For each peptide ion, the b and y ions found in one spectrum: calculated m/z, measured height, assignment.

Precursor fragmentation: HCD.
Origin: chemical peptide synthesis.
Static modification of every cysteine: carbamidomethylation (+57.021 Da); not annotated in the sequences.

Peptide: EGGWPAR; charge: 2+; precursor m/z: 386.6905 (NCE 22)
[343.209,1.00] y3+
[246.156,0.05] y2+
[586.310,0.05] y5+
[175.119,0.04] y1+
[529.288,0.03] y4+
[643.331,0.03] y6+
[265.148,0.02] y4++

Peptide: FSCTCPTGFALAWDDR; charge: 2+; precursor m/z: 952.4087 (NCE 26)
[1248.601,1.00] y11+
[662.289,0.23] y5+
[591.252,0.20] y4+
[405.173,0.18] y3+
[846.410,0.17] y7+
[1050.500,0.14] y9+
[1408.631,0.13] y12+
[775.373,0.12] y6+
[290.146,0.09] y2+
[656.217,0.09] b5+
[993.479,0.09] y8+
[704.819,0.07] y12++
[835.359,0.07] y14++
[395.138,0.06] b3+
[1509.679,0.06] y13+
[496.186,0.04] b4+
[175.119,0.03] y1+
[624.804,0.03] y11++
[1151.548,0.03] y10+

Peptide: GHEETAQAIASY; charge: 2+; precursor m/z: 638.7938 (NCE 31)
[824.353,1.00] b8+
[269.113,0.69] y2+
[182.081,0.51] y1+
[412.680,0.49] b8++
[937.437,0.31] b9+
[753.316,0.29] b7+
[377.162,0.19] b7++
[1008.474,0.18] b10+
[340.150,0.15] y3+
[469.222,0.11] b9++
[625.258,0.11] b6+
[195.088,0.07] b2+
[324.130,0.06] b3+
[453.173,0.06] b4+
[554.221,0.05] b5+
[313.132,0.03] b6++
[504.741,0.03] b10++
[1095.506,0.03] b11+
[453.234,0.02] y4+

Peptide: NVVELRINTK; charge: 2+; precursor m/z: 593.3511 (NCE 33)
[972.584,1.00] y8+
[873.515,0.49] y7+
[214.119,0.38] b2+
[744.473,0.25] y6+
[486.795,0.20] y8++
[313.187,0.08] b3+
[536.330,0.08] y9++
[248.160,0.07] y2+
[938.542,0.07] b8+
[631.389,0.06] y5+
[147.113,0.05] y1+
[711.415,0.04] b6+
[362.203,0.03] y3+
[372.740,0.03] y6++
[1071.652,0.03] y9+
[437.261,0.02] y7++
[442.230,0.02] b4+
[475.287,0.02] y4+
[824.499,0.02] b7+
[1039.589,0.02] b9+

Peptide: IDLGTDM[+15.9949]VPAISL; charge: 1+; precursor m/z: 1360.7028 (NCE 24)
[861.402,1.00] b8+
[1142.576,0.44] b11+
[500.308,0.33] y5+
[1029.492,0.12] b10+
[762.334,0.11] b7+
[1229.608,0.09] b12+
[599.376,0.06] y6+
[615.298,0.03] b6+
[746.412,0.03] y7+
[1132.592,0.03] y11+
[958.455,0.02] b9+
[1019.508,0.02] y10+

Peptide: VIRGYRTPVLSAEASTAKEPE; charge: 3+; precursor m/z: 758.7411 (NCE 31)
[245.113,1.00] y2+
[1015.555,0.38] b19++
[951.034,0.36] b18++
[886.986,0.32] b17++
[851.468,0.13] b16++
[721.909,0.11] b13++
[148.060,0.09] y1+
[800.944,0.07] b15++
[757.428,0.06] b14++
[943.547,0.05] b8+
[374.156,0.03] y3+
[502.251,0.03] y4+
[657.388,0.02] b12++
[369.261,0.01] b3+

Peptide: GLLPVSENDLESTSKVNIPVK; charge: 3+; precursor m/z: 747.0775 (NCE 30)
[978.518,1.00] y18++
[880.457,0.75] y16++
[343.234,0.28] y3+
[929.991,0.21] y17++
[171.113,0.19] b2+
[1072.636,0.10] y10+
[284.197,0.09] b3+
[772.420,0.08] y14++
[1201.679,0.06] y11+
[147.113,0.05] y1+
[456.318,0.04] y4+
[570.361,0.04] y5+
[657.885,0.04] y12++
[669.429,0.04] y6+
[715.398,0.04] y13++
[836.941,0.04] y15++
[1314.763,0.04] y12+
[381.250,0.02] b4+
[536.822,0.02] y10++
[797.524,0.02] y7+
[884.556,0.02] y8+

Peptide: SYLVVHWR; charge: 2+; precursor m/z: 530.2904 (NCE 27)
[597.326,1.00] y4+
[696.394,0.92] y5+
[251.103,0.83] b2+
[809.478,0.73] y6+
[405.243,0.70] y6++
[364.187,0.67] b3+
[498.257,0.52] y3+
[463.255,0.22] b4+
[361.198,0.20] y2+
[348.701,0.18] y5++
[486.774,0.12] y7++
[175.119,0.08] y1+
[299.166,0.08] y4++
[562.324,0.05] b5+
[699.382,0.05] b6+